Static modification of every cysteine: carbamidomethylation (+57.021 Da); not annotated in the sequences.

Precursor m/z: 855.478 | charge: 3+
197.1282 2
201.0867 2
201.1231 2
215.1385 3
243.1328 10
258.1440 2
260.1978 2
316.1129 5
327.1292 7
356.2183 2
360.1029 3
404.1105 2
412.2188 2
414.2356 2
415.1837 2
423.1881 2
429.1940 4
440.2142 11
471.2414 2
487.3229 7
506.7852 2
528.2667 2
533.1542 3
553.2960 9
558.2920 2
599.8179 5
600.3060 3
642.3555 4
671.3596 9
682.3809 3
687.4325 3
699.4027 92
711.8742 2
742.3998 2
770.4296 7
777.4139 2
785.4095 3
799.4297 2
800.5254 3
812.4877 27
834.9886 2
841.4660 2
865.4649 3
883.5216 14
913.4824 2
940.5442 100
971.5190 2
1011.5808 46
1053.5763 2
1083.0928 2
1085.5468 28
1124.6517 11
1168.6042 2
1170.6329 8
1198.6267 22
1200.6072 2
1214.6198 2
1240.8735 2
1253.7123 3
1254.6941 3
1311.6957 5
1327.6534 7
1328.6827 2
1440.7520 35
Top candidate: LKGDSGIVAEDIIEIAGAIPDNLIK (firm, 99%)
Modifications: none
Elemental formula: C114H194N28O38
Explained intensity: 87%
Cleavages seen: 16 of 24
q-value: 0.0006
Species: Nematostella vectensis
Precursor neutral mass: 2563.412 Da
Order not fixed by the main ion series: L1-D4, S5-G6, E10-D11, P20-D21, N22-L23, I24-K25
Ions assigned:
201.09 int(AE)
215.14 int(IE-28)
243.13 int(IE)
258.14 int(SGI)
260.20 y(2)
316.11 int(AED)
327.13 int(PDN)
356.22 int(IIE)
414.24 b(4)
415.18 int(VAED)
429.19 int(AEDI)
440.21 int(IPDN)
471.24 int(EDII)
487.32 y(4)
553.30 int(PDNLI)
558.29 b(6)
599.82 b(12)^2
671.36 b(7)
682.38 y(6)-17
699.40 y(6)
711.87 b(14)-18^2
770.43 b(8)
777.41 b(15)^2
812.49 y(7)
841.47 b(9)
883.52 y(8)
940.54 y(9)
1011.58 y(10)
1085.55 b(11)
1124.65 y(11)
1170.63 a(12)
1198.63 b(12)
1253.71 y(12)
1311.70 b(13)
1440.75 b(14)

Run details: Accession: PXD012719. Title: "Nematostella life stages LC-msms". In terms of species, the sample is from Nematostella vectensis. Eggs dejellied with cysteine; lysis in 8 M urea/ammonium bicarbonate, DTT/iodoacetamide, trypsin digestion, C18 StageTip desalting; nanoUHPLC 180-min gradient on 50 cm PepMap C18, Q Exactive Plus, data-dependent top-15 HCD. The digest was prepared with trypsin. Fragment m/z values are singly charged equivalents where a charge could be assigned, and as recorded otherwise.